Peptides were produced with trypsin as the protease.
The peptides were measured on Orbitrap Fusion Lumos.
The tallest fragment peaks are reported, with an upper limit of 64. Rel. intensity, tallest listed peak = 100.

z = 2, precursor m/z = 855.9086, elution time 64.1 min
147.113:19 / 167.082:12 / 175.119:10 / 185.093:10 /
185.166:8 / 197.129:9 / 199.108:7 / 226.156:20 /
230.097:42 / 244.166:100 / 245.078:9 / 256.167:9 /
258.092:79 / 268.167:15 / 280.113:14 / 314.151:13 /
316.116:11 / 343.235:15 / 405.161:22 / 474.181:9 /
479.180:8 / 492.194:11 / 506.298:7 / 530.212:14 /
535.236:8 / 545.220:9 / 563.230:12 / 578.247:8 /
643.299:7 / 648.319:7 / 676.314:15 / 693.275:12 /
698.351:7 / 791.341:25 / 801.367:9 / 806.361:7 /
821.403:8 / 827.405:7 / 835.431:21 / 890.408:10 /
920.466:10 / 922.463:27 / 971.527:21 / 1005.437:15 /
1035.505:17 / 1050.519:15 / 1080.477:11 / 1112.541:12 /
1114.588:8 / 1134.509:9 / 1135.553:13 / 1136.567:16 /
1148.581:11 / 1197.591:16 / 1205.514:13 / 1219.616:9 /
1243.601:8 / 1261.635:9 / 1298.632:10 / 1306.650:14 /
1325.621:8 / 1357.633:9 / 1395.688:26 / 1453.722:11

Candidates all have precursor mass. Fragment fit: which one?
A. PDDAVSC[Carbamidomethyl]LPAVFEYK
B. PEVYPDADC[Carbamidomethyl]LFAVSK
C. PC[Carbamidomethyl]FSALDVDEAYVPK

It's C: PC[Carbamidomethyl]FSALDVDEAYVPK. Ion matches (b and y): 1 for A, 1 for B and 20 for C.

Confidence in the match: near certain, 99%
Peak annotations: y1 at 147.113, internal VP at 197.129, y2-H2O at 226.156, a2 at 230.097, y2 at 244.166, internal DE at 245.078, b2 at 258.092, internal DEA at 316.116, y3 at 343.235, b3 at 405.161, b4-H2O at 474.181, internal DEAY at 479.180, b4 at 492.194, y4 at 506.298, a5 at 535.236, b5-H2O at 545.220, b5 at 563.230, a6 at 648.319, b6 at 676.314, b7 at 791.341, y7 at 821.403, b8 at 890.408, y8 at 920.466, b9 at 1005.437, y9 at 1035.505, y10 at 1148.581, b11 at 1205.514, y11 at 1219.616, y12 at 1306.650, y13 at 1453.722